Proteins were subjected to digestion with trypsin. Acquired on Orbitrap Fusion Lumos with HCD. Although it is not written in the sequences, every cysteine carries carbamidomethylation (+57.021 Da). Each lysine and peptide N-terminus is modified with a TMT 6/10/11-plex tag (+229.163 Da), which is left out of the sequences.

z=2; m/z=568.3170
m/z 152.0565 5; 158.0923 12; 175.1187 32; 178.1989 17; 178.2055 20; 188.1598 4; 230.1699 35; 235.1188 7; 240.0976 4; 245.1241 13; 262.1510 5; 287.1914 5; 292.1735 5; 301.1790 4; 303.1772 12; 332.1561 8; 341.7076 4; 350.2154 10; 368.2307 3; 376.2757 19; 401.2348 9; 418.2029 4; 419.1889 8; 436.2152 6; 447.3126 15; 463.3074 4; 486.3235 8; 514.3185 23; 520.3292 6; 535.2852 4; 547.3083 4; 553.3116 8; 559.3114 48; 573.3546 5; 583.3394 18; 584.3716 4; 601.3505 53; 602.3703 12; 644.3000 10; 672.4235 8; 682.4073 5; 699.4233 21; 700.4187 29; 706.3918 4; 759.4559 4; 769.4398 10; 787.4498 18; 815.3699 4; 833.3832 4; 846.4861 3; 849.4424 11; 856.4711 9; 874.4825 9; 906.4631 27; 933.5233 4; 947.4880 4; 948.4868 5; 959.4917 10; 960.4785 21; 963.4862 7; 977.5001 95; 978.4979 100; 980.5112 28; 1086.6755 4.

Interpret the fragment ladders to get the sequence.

The precursor has m/z 568.3170 and charge 2+, which gives a neutral mass of 1134.619 Da.

Stepping through the y ions from the C-terminus, beginning from water plus a proton (19.018):
y1 175.1187: +156.1009 = R
y2 262.1510: +87.0323 = S
y4 436.2152: +174.0642 = possibly S + S
y5 535.2852: +99.0700 = V
y? 849.4424: +314.1572 = possibly Q + W (order not shown)
The gap from the last y ion to the whole peptide (MH+) is 286.18, which corresponds to G with the terminal +229.16

Start at 1.007 (a proton) and follow the b series from the N-terminus:
b1 287.1914: +286.1841 = G with the terminal +229.16
b? 401.2348: +114.0434 = possibly N, or G + G
b? 514.3185: +113.0837 = L/I
b? 601.3505: +87.0320 = S
b? 700.4187: +99.0682 = V
b? 787.4498: +87.0311 = S
b? 874.4825: +87.0327 = S
The gap from the last b ion to the whole peptide (MH+, less water) is 243.13, which corresponds to possibly R + S (order not shown)

Result: G(114.0434 Da)LSVSSSR, incomplete where a mass is shown. L = Leu or Ile.

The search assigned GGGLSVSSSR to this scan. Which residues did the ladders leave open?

The gap of 114.0434 is GG, calculated 114.043.
Whole peptide: calculated 1134.620 Da, measured 1134.619.

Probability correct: 0.99
What each peak is: y1-NH3 at 158.0923 | y1 at 175.1187 | whole tag at 230.1699 | y2-NH3 at 245.1241 | y2 at 262.1510 | b1 at 287.1914 | y3-NH3 at 332.1561 | b3 at 401.2348 | y4-H2O at 418.2029 | y4-NH3 at 419.1889 | y4 at 436.2152 | a4 at 486.3235 | b4 at 514.3185 | y5 at 535.2852 | parent-H2O^2+ at 559.3114 | a5 at 573.3546 | b5-H2O at 583.3394 | b5 at 601.3505 | a6 at 672.4235 | b6-H2O at 682.4073 | b6 at 700.4187 | a7 at 759.4559 | b7-H2O at 769.4398 | b7 at 787.4498 | a8 at 846.4861 | y9 at 849.4424 | b8-H2O at 856.4711 | b8 at 874.4825